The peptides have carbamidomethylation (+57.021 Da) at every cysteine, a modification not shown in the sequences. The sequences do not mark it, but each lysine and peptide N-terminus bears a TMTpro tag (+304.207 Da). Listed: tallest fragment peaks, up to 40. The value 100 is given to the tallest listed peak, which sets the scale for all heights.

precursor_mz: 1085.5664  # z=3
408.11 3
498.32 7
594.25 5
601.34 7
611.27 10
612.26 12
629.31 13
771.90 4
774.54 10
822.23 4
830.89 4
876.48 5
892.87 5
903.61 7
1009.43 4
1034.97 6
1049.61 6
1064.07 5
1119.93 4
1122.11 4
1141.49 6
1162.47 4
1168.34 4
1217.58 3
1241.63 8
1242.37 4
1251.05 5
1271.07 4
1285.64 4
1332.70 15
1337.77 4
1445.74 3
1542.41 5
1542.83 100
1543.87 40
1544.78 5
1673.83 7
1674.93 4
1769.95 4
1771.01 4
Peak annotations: 774.54 -> y4; 903.61 -> y5 +E; 1141.49 -> b8; 1034.97 -> b16²⁺; 1119.93 -> b18²⁺ +GL
Matches: {"YDAMALGN[Deamidated]HEFDNGVEGLIEPLLK": "30%", "YDAMALGNHEFDN[Deamidated]GVEGLIEPLLK": "20%"}
The site of the modification is ambiguous.
Observed mass: 3253.677 Da

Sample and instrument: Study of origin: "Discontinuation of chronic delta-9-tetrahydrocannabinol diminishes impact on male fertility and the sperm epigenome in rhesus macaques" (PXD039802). The sample originates from Macaca mulatta. The sample: run type: fraction series; material: seminal fluid; mixed conditions: pre-THC, moderate THC, heavy THC and post-discontinuation samples plus pooled reference. enzyme=trypsin. Spectra were acquired on Orbitrap Fusion. Fragment masses are of low resolution, good to about 0.5 m/z.